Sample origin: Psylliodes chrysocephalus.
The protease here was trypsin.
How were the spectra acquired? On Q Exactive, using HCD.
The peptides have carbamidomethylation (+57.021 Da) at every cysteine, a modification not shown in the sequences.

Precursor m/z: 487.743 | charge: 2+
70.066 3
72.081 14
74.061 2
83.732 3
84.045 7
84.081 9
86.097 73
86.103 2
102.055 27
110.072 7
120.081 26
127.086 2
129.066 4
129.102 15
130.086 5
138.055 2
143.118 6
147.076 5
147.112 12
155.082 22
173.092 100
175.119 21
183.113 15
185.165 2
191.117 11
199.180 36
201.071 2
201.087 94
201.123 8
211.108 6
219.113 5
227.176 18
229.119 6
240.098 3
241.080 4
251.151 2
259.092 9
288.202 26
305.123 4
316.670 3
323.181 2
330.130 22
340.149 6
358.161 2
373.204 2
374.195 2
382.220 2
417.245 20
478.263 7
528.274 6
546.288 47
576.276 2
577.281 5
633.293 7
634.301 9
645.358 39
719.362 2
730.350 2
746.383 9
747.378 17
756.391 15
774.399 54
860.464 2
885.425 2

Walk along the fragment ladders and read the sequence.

Precursor neutral mass is 973.471 Da (m/z 487.743, charge state 2+).

We read the y series from the C-terminus, starting from water plus a proton (19.018):
y1 175.119: +156.101 = R
y2 288.202: +113.083 = L/I
y3 417.245: +129.043 = E
y4 546.288: +129.043 = E
y5 645.358: +99.070 = V
y6 774.399: +129.041 = E
Remainder from the last y ion to MH+: 200.08 = a gap consistent with A + E

Here is the b series, read from the N-terminus and starting from a proton (1.007):
b2 201.087: +200.080 = a gap consistent with A + E
b3 330.130: +129.043 = E

Together the steps give <gap 200.080>EVEELR, with each open stretch written as its mass. L = Leu or Ile.

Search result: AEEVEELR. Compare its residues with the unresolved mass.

200.080 Da is AE, whose residues add up to 200.080.
Calculated mass 973.472 Da; observed 973.471 Da.

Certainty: 99%
Interpreted peaks: 175.12: y(1), 288.20: y(2), 417.25: y(3), 546.29: y(4), 645.36: y(5), 323.18: y(5)++, 774.40: y(6), 201.09: b(2), 330.13: b(3), 528.27: y(4)-H2O, 756.39: y(6)-H2O, 885.43: y(7)-H2O, 173.09: a(2), 201.12: int EV-CO, 211.11: int EV-H2O, 229.12: int EV, 241.08: int EE-H2O, 259.09: int EE, 340.15: int EEV-H2O, 358.16: int EEV, 72.08: imm(V), 84.05: imm(E-H2O), 86.10: imm(L/I), 102.06: imm(E)